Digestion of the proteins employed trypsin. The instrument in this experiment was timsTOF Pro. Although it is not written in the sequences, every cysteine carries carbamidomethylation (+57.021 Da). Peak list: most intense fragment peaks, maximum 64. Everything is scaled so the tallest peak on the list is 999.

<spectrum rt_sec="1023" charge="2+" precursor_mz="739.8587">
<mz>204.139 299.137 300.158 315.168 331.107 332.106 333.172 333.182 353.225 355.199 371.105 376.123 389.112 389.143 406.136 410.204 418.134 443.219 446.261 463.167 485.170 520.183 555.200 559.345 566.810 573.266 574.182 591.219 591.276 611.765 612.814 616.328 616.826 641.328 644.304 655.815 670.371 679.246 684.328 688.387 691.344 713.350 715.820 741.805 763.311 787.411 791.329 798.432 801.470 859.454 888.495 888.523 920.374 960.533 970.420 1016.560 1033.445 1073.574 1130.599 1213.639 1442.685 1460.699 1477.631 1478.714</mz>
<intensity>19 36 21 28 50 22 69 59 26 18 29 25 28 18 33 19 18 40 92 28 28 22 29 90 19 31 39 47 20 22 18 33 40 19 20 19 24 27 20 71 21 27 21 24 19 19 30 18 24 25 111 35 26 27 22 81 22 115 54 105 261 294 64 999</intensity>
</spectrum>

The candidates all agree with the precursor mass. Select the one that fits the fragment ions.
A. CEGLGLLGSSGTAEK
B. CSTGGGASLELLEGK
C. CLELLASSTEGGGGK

The answer is B, CSTGGGASLELLEGK.

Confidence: almost certain, 99%
Peak identities: y3 at 333.182; y4 at 446.261; y5 at 559.345; y6 at 688.387; y7 at 801.470; y8 at 888.495; y10 at 1016.560; y11 at 1073.574; y12 at 1130.599; y13²⁺ at 616.328; b4 at 406.136; b5 at 463.167; b6 at 520.183; b7 at 591.219; b9 at 791.329; b10 at 920.374; b11 at 1033.445; y3-H2O at 315.168; y6-H2O at 670.371; y13-H2O at 1213.639; b3-H2O at 331.107; parent at 1478.714; y13²⁺ isotope at 616.826